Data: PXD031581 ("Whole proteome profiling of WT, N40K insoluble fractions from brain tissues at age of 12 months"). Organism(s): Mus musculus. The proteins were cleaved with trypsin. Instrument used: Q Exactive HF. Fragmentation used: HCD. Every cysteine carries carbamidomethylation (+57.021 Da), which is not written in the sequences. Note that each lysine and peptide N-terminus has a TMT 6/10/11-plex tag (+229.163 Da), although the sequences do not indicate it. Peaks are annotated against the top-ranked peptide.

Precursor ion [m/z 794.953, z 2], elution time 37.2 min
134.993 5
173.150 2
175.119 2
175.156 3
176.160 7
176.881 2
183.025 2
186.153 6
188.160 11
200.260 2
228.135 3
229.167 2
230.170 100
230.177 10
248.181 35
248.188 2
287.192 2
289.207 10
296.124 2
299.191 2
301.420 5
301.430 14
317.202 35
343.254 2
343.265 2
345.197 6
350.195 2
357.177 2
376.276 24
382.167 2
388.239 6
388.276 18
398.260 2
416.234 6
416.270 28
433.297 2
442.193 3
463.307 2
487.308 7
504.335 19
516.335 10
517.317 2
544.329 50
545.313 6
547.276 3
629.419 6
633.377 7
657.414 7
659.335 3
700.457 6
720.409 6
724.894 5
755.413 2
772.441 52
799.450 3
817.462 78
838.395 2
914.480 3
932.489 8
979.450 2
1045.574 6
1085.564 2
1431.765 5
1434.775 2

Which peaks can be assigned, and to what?
376.276 = y1+ +K, 504.335 = y2+ +Q, 633.377 = y3+ +E, 720.409 = y4+ +S, 817.462 = y5+ +P, 932.489 = y6+ +D, 1045.574 = y7+ +I, 317.202 = b1+ +S, 416.270 = b2+ +V, 544.329 = b3+ +Q, 657.414 = b4+ +I, 772.441 = b5+ +D, 1085.564 = b8+ +PSE, 487.308 = y2-NH3+, 799.450 = y5-H2O+, 914.480 = y6-H2O+, 398.260 = b2-H2O+, 755.413 = b5-NH3+, 289.207 = a1+, 388.276 = a2+, 516.335 = a3+, 629.419 = a4+, 228.135 = internal VQ, 357.177 = internal QID, 442.193 = internal PSEQ, 230.170 = tag ion

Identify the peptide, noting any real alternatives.
SVQIDPSEQK (confidence 0.99)

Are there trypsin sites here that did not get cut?
No.

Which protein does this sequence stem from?
Ankyrin repeat and sterile alpha motif domain-containing protein 1B (Anks1b, Q8BIZ1), residues 1222 to 1231.

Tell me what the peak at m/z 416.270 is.
m/z 416.270 is identified as b2+, representing the first 2 residues (SV), charge 1+.